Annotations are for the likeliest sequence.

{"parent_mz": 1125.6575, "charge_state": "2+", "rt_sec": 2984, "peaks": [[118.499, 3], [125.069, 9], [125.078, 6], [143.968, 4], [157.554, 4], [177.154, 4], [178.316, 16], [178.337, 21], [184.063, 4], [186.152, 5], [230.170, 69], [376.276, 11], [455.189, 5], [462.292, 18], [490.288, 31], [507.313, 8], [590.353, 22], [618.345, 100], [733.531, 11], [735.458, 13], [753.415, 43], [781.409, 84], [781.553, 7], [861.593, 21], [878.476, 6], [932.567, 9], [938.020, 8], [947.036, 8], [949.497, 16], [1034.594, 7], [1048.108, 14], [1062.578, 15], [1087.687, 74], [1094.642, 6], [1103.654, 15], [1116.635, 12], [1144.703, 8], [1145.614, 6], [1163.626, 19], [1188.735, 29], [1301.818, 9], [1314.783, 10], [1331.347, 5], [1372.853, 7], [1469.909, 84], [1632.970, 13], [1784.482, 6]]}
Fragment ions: {"y1+": 376.276, "y2+": 733.531, "y3+": 861.593, "y5+": 1087.687, "y6+": 1188.735, "y7+": 1301.818, "y8+": 1372.853, "y9+": 1469.909, "y9++": 735.458, "y10+": 1632.970, "b2+": 490.288, "b3+": 618.345, "b4+": 781.409, "b6+": 949.497, "b7+": 1062.578, "b8+": 1163.626, "b12++": 938.020, "b8-H2O+": 1145.614, "a2+": 462.292, "a3+": 590.353, "a4+": 753.415, "int YQY": 455.189, "intact tag": 230.170}
Peptide matches:
1. (tmt)-PYQYPALTPEQK(tmt)K(tmt) (confidence 0.99)
Mods: a TMT 6/10/11-plex tag on the N-terminus, a TMT 6/10/11-plex tag on K12 and a TMT 6/10/11-plex tag on K13 | Calculated mass: 2249.3028 Da | Matched intensity: 78% | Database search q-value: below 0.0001

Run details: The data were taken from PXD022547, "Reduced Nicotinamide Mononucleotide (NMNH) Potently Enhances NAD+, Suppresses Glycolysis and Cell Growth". Organism: Homo sapiens. Conditions of this sample: material: cultured cells. Enzyme: trypsin. Fragment spectra were generated by HCD and measured on Orbitrap Fusion Lumos.